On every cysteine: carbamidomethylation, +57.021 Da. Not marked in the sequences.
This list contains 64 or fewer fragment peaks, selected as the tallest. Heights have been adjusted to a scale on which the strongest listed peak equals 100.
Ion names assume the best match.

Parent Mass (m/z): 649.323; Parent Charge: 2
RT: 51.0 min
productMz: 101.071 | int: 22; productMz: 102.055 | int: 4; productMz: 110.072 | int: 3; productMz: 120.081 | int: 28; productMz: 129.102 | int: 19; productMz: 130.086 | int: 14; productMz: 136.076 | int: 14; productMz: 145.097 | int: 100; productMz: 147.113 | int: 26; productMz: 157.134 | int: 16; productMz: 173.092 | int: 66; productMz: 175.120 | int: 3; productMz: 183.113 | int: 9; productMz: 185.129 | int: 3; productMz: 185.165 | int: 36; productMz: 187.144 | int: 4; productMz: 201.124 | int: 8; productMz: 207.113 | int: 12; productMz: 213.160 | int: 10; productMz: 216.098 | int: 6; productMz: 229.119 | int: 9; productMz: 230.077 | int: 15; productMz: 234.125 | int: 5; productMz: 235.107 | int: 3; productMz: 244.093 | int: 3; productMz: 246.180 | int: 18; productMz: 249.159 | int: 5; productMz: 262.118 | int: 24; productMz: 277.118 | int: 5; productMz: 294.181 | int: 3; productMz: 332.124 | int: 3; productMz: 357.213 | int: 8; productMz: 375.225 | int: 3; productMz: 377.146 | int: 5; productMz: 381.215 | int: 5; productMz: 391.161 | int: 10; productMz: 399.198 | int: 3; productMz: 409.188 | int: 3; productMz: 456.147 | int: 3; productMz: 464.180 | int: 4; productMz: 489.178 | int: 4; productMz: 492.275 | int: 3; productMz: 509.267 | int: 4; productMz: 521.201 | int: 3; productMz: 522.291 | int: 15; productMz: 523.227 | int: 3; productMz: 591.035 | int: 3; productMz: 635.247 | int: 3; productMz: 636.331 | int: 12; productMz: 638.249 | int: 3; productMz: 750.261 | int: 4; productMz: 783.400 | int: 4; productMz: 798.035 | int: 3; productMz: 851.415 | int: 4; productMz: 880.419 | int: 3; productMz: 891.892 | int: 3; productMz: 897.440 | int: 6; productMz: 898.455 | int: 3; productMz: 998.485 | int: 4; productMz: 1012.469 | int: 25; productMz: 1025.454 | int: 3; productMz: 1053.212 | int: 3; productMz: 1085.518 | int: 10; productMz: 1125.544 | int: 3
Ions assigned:
- imm. E, 102.055
- imm. F, 120.081
- y1-H2O, 129.102
- y1-NH3, 130.086
- a2, 145.097
- y1, 147.113
- internal-AL-CO, 157.134
- b2, 173.092
- internal-AL, 185.129
- internal-LD-CO, 201.124
- internal-LD, 229.119
- internal-DN, 230.077
- internal-NF-CO, 234.125
- y2, 246.180
- internal-NF, 262.118
- internal-FE, 277.118
- y3-H2O, 357.213
- y3, 375.225
- internal-DNF, 377.146
- internal-NFE, 391.161
- internal-FNF, 409.188
- y4, 522.291
- internal-NFNF, 523.227
- y5, 636.331
- y6, 783.400
- y7-NH3, 880.419
- y7, 897.440
- y8, 1012.469
- y9, 1125.544
Best hit: TALDNFNFEVK - 0.90
Modified residues: none | Calculated mass: 1296.6350 Da | Cleavages seen: 9 of 10 | Precursor neutral mass: 1296.631 Da | Stretches of unproven order: T1-A2

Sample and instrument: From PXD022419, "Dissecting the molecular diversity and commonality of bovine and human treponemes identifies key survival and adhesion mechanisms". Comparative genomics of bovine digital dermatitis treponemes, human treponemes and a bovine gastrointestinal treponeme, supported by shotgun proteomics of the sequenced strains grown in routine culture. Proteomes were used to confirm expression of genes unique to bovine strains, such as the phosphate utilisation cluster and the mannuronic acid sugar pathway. Conditions of this sample: organism: Treponema pedis; material: cell pellet. Digested with trypsin. Analysis was carried out on Q Exactive.